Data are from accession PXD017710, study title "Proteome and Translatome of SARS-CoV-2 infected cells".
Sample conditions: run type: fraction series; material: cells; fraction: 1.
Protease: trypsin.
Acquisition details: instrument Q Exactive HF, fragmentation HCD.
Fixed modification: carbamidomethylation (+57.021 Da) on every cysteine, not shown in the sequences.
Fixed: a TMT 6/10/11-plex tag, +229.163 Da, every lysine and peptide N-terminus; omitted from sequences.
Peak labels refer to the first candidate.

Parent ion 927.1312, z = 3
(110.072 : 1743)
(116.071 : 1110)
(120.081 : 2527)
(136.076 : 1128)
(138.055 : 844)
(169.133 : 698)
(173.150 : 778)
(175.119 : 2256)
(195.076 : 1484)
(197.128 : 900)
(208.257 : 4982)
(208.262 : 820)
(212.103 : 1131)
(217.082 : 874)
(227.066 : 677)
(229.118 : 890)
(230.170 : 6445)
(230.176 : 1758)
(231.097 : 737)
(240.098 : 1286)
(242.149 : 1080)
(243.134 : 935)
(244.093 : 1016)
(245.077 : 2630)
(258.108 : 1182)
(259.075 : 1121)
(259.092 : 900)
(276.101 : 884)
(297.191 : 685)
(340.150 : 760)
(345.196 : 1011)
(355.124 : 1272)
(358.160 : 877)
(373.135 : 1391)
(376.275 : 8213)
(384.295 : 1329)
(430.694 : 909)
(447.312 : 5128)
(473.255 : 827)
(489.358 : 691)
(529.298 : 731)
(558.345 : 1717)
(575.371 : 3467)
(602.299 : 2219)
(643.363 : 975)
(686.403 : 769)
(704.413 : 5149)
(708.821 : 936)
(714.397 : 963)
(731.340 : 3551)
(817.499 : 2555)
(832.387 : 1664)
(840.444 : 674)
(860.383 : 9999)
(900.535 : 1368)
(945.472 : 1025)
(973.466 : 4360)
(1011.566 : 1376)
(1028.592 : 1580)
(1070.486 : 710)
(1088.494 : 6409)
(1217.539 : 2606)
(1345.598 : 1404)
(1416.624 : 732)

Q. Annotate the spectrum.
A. y1 at 376.275, y2 at 447.312, y3 at 575.371, y4 at 704.413, y5 at 817.499, b1 at 345.196, b2 at 473.255, b3 at 602.299, b4 at 731.340, b5 at 860.383, b6 at 973.466, b7 at 1088.494, b8 at 1217.539, b9 at 1345.598, b10 at 1416.624, y3-NH3 at 558.345, y4-H2O at 686.403, y6-CH4SO at 900.535, y7-CH4SO at 1028.592, b7-H2O at 1070.486, a5 at 832.387, a6 at 945.472, int(DE-CO) at 217.082, int(DE-H2O) at 227.066, int(LD) at 229.118, int(EE-CO) at 231.097, int(QE-H2O) at 240.098, int(IQ) at 242.149, int(EL) at 243.134, int(DE) at 245.077, int(QE) at 258.108, int(EE) at 259.092, int(QM[Oxidation]) at 276.101, int(ELD-H2O) at 340.150, int(DEQ-H2O) at 355.124, int(ELD) at 358.160, int(DEQ) at 373.135, whole tag at 230.170

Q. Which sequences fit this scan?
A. DQEEELDEQAGTIQM[Oxidation]LEQAK
Assignment confidence: 99%